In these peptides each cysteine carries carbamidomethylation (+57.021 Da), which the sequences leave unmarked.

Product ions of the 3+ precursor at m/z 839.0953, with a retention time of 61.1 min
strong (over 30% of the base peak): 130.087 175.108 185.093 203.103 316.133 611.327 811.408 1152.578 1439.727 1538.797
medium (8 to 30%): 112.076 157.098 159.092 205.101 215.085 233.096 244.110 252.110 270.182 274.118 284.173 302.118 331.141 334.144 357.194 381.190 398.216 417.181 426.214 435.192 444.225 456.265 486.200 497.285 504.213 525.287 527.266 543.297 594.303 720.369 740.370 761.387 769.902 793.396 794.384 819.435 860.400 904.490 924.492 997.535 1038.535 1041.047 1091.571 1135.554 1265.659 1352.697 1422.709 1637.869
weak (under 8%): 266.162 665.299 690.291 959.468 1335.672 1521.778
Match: TTMTSWGLVVSSINNIAENVNHK
Estimated confidence: near certain
Mods: none | Molecular formula: C108H175N31O36S | Cleavages seen: 19 of 22 | Protein match: Cobalamin binding intrinsic factor (CBLIF, P27352) | Position in protein: 361-383 | Protein's organism: Homo sapiens | Measured neutral mass: 2514.264 Da | Stretches of unproven order: G7-L8, H22-K23
Fragment annotation: {"811.408": "y(7)", "1439.727": "y(13)", "1152.578": "y(10)", "203.103": "b(2)", "175.108": "a(2)", "185.093": "b(2)-H2O", "316.133": "b(3)-H2O", "130.087": "y(1)-NH3", "1538.797": "y(14)", "611.327": "y(5)", "740.370": "y(6)", "270.182": "internal GLV", "398.216": "y(3)", "1038.535": "y(9)", "904.490": "y(17)²⁺", "1352.697": "y(12)", "233.096": "internal TM", "769.902": "y(14)²⁺", "924.492": "y(8)", "720.369": "y(13)²⁺", "997.535": "y(18)²⁺", "331.141": "internal SWG", "284.173": "y(2)", "1135.554": "y(10)-NH3", "1265.659": "y(11)", "819.435": "y(15)²⁺", "205.101": "internal TM-CO", "794.384": "y(7)-NH3", "159.092": "W immonium", "1422.709": "y(13)-NH3", "357.194": "internal WGL", "244.110": "internal WG", "1041.047": "y(19)²⁺", "504.213": "b(5)-H2O", "334.144": "b(3)", "497.285": "y(4)", "1091.571": "y(20)²⁺", "444.225": "internal SWGL", "435.192": "b(4)", "417.181": "b(4)-H2O", "215.085": "internal TM-H2O", "456.265": "internal WGLV", "594.303": "y(5)-NH3", "1637.869": "y(15)", "793.396": "y(7)-H2O", "274.118": "internal SW", "761.387": "y(14)-NH3²⁺", "252.110": "internal NH", "860.400": "b(8)-H2O", "381.190": "y(3)-NH3", "1521.778": "y(14)-NH3", "1335.672": "y(12)-NH3", "690.291": "b(6)-H2O", "266.162": "y(2)-H2O", "959.468": "b(9)-H2O"}

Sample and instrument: Sample origin: Homo sapiens. The data were collected using HCD fragmentation.